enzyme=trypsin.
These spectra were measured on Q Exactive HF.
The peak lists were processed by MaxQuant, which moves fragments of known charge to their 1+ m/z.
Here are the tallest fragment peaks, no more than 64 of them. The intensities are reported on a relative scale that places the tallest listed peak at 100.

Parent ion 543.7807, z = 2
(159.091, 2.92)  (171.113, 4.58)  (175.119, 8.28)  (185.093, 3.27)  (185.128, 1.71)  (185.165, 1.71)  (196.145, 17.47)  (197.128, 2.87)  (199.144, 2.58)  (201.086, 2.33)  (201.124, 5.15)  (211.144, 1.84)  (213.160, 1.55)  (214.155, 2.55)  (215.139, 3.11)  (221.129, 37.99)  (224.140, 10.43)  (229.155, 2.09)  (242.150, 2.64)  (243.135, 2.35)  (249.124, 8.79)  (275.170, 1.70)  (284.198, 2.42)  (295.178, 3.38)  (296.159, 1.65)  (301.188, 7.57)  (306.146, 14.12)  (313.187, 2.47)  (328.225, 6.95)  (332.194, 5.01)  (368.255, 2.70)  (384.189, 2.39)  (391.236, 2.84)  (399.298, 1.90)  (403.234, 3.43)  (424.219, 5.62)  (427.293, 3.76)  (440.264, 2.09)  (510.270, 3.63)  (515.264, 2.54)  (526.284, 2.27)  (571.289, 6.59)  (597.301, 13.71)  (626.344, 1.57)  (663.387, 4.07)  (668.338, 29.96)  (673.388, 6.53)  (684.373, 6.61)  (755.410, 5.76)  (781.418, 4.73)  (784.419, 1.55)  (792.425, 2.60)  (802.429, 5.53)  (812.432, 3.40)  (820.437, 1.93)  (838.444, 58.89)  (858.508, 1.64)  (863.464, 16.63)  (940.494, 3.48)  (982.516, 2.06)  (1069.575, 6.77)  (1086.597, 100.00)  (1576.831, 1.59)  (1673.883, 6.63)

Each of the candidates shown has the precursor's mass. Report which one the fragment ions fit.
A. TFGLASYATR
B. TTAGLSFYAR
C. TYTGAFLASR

A, namely TFGLASYATR.

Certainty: 0.99
Ion assignments: 838.444 is y8, 221.129 is a2, 668.338 is y6, 306.146 is b3, 597.301 is y5, 249.124 is b2, 175.119 is y1, 781.418 is y7, 510.270 is y4, 242.150 is int(GLA), 820.437 is y8-H2O